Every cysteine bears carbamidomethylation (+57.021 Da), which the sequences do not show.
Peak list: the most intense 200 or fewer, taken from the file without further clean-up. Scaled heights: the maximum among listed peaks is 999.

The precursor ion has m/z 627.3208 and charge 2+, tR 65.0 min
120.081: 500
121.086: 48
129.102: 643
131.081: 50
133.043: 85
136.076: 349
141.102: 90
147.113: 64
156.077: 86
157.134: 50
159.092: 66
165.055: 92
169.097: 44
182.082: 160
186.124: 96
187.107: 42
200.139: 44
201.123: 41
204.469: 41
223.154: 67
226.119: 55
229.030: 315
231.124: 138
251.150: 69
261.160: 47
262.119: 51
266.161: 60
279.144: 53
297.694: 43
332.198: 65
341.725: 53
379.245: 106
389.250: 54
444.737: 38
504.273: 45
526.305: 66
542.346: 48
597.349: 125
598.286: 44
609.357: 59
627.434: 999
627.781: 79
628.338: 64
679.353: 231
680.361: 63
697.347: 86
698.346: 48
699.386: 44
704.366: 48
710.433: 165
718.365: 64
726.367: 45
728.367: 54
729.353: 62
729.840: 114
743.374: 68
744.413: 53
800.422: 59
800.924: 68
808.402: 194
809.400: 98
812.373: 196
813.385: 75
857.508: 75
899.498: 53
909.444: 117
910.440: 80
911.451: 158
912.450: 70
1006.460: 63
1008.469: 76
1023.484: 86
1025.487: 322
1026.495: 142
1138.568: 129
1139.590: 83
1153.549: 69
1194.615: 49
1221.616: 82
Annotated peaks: b10 (1025.487), b7-18 (679.353), b8 (812.373), b9 (911.451), b10+i (1026.495), b11 (1138.568), b2 (186.124), b7 (697.347), b10-17 (1008.469), b9+i (912.450), b7-18+i (680.361), b7+i (698.346), b2-17 (169.097), b6 (598.286)
Proposed sequence: KGEGPEVDVNLP [secure, 99%]
Mods: none; Chemical formula: C54H88N14O20; Mass error: -2.3 ppm; Intensity explained: 19%; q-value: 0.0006; Organism: Homo sapiens; Neutral mass: 1252.627 Da; Stretches of unproven order: K1-G2, E3-E6
Another precursor seems to contribute: KHIFALFNTEQRNVY [z=3] - y1 (182.082), b2 (266.161), b3 (379.245), b5 (597.349), b6 (710.433), y7 (909.444), y8 (1023.484)

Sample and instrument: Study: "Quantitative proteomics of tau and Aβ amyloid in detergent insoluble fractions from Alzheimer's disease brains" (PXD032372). The sample material stems from Homo sapiens. Experimental condition: material: frontal cortex; clinical group: Alzheimer's disease. For digestion, Lys-N was used. Spectra were recorded on Orbitrap Eclipse using HCD fragmentation.